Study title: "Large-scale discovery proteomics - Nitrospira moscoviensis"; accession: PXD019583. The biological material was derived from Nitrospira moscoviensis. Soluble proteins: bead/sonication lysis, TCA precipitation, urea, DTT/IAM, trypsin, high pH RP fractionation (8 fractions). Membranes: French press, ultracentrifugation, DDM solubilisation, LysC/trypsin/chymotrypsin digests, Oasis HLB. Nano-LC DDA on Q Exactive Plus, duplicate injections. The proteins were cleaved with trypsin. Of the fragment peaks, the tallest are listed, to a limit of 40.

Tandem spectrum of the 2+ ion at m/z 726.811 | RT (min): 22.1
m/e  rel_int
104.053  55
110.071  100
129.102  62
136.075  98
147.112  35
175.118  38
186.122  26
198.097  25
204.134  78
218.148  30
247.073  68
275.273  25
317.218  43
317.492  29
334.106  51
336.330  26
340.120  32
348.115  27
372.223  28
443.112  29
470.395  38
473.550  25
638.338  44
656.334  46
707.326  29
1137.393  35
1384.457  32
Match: MDSYYHSHDLGK
Confidence in the match: very strong
Modified residues: none
Elemental formula: C63H89N17O21S
Theoretical neutral mass: 1451.6140 Da
Bond coverage: 6 of 11
Protein match: 4-carboxymuconolactone decarboxylase (NITMOv2_0039, A0A0K2G6C1)
Protein's organism: Nitrospira moscoviensis
Observed mass: 1451.607 Da
Order taken from the database: M1-D2, Y4-H6, S7-D9
What each peak is: 147.11: y1, 204.13: y2, 317.22: y3, 656.33: y6, 247.07: b2, 334.11: b3, 129.10: y1-H2O, 186.12: y2-H2O, 104.05: imm. M, 110.07: imm. H, 136.08: imm. Y